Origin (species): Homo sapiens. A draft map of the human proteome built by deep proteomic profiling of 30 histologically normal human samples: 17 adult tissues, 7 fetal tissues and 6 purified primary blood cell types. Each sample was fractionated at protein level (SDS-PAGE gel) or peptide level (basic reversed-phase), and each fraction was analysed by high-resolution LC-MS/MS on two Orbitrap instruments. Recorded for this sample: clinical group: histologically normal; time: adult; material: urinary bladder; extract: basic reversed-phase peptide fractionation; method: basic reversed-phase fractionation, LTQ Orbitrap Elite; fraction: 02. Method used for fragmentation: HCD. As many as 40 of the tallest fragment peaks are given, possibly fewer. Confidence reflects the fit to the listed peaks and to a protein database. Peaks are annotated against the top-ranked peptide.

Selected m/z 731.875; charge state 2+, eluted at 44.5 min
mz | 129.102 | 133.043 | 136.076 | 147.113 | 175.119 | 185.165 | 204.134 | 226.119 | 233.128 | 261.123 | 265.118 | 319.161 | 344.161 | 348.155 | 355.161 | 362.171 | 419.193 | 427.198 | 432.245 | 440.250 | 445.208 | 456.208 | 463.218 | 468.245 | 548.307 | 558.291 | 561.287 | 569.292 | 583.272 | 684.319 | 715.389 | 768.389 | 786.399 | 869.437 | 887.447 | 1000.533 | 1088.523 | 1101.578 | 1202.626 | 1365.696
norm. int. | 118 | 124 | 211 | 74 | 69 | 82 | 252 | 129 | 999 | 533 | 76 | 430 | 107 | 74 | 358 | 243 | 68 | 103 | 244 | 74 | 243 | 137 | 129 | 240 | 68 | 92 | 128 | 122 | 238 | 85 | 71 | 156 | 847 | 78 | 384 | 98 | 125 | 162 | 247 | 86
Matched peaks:
129.102 → y1-H2O
136.076 → immonium Y
147.113 → y1
204.134 → y2
226.119 → internal-PQ
233.128 → a2
261.123 → b2
265.118 → internal-YT
319.161 → y3
344.161 → b3-H2O
355.161 → internal-PQE
362.171 → b3
432.245 → y4
440.250 → internal-ITPQ
445.208 → b4-H2O
456.208 → internal-TPQE
463.218 → b4
468.245 → internal-PQEI
558.291 → b5-H2O
561.287 → y5
583.272 → internal-PQEIN(deam)
768.389 → y7-H2O
786.399 → y7
869.437 → y8-H2O
887.447 → y8
1000.533 → y9
1101.578 → y10
1202.626 → y11
1365.696 → y12
Candidate sequences:
* PYTTITPQEIN(deam)GK: 99%
Modified residues: deamidation on N11; Monoisotopic mass: 1461.7351 Da; Organism: Homo sapiens; Observed mass: 1461.735 Da; Order not shown by the fragments: P7-Q8